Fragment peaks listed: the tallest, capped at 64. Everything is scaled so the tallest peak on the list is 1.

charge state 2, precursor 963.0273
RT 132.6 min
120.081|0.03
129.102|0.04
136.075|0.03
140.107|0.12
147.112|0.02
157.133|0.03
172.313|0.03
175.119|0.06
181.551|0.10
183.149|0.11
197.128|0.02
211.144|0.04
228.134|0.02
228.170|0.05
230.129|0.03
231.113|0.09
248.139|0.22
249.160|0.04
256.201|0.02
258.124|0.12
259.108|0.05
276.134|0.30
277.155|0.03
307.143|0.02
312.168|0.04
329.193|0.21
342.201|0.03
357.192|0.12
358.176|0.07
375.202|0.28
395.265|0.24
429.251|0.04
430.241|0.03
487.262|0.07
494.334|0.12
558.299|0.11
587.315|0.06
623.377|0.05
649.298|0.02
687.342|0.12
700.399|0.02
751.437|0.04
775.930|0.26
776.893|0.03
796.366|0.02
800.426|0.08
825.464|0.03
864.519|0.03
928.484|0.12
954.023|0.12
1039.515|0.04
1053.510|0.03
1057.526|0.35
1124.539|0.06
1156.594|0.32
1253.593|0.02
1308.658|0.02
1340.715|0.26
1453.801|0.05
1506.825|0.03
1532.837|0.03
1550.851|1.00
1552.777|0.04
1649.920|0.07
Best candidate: QFVPIK(prop)VEQIEAGTPGR (prob. 0.90)
Mods: propionylation on K6 | Chemical formula: C87H141N23O26 | Error: -0.9 ppm | Share of listed intensity explained: 82% | Bond coverage: 14 of 16 | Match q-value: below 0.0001 | From protein: Thioredoxin reductase 1, cytoplasmic (TXNRD1, Q16881) | Taxon: Homo sapiens | Precursor neutral mass: 1924.040 Da | Stretches of unproven order: Q1-F2, P15-G16
Peaks accounted for: 1550.851 is y(14)+, 1057.526 is y(10)+, 1156.594 is y(11)+, 276.134 is b(2)+, 375.202 is b(3)+, 1340.715 is y(12)+, 775.930 is y(14)++, 395.265 is internal-PIK(prop), 248.139 is a(2)+, 329.193 is y(3)+, 687.342 is y(7)+, 357.192 is b(3)-H2O+, 494.334 is internal-VPIK(prop), 954.023 is precursor-H2O++, 258.124 is b(2)-H2O+, 928.484 is y(9)+, 558.299 is y(6)+, 183.149 is internal-PI-CO, 800.426 is y(8)+, 358.176 is b(3)-NH3+, 487.262 is y(5)+, 1649.920 is y(15)+, 175.119 is y(1)+, 1453.801 is y(13)+, 623.377 is internal-PIK(prop)VE, 259.108 is b(2)-NH3+, 751.437 is internal-PIK(prop)VEQ, 312.168 is y(3)-NH3+, 211.144 is internal-PI, 1039.515 is y(10)-H2O+, 825.464 is y(15)++, 1532.837 is y(14)-H2O+, 120.081 is Imm-F, 430.241 is y(4)+, 197.128 is internal-VP

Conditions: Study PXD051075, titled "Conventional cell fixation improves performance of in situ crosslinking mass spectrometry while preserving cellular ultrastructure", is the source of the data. Species listed for the study: Escherichia coli and Homo sapiens. The sample: strain: A549; material: cells; treatment: 4% formaldehyde fixation; dose: 1 mM labeling reagent; time: 30 min labeling; medium: Ham's F-12K with 10% FBS. Proteins were subjected to digestion with trypsin. The peptide ions were fragmented by HCD; the mass spectrometer was Orbitrap Eclipse.